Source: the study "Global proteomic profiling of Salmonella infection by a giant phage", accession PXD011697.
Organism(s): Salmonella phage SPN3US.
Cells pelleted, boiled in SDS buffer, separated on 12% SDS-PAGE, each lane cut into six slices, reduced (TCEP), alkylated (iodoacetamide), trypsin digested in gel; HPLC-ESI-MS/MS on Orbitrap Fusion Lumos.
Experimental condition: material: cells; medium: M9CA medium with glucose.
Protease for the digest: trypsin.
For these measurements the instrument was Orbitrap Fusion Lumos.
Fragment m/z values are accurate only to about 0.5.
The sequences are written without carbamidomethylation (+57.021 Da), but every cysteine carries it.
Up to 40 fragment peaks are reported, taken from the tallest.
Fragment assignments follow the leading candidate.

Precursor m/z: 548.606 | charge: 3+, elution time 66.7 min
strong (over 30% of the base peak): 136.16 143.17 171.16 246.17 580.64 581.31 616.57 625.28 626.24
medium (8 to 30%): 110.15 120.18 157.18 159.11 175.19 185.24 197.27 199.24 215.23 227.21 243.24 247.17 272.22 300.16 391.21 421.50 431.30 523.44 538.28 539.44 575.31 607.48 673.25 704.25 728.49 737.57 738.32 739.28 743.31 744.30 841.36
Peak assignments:
m/z 625.28: y5
m/z 136.16: imm(Y)
m/z 626.24: y5 13C
m/z 743.31: b7
m/z 175.19: y1
m/z 738.32: y6
m/z 538.28: y4
m/z 391.21: y3
m/z 744.30: b7 13C
m/z 120.18: imm(F)
m/z 197.27: b2
m/z 431.30: b4
m/z 607.48: y10++
m/z 739.28: y6 13C
m/z 157.18: y1-H2O
Assignment: VPAYPTNYLSFSER
Estimated confidence: 99%
Could also be: none
Mods: none; Formula: C76H110N18O23; Calculated mass: 1642.7991 Da; Intensity explained: 38%; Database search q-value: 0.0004; Taxon: Salmonella phage; Precursor neutral mass: 1642.796 Da; Order not shown by the fragments: V1-P2, A3-Y4, P5-N7, S12-E13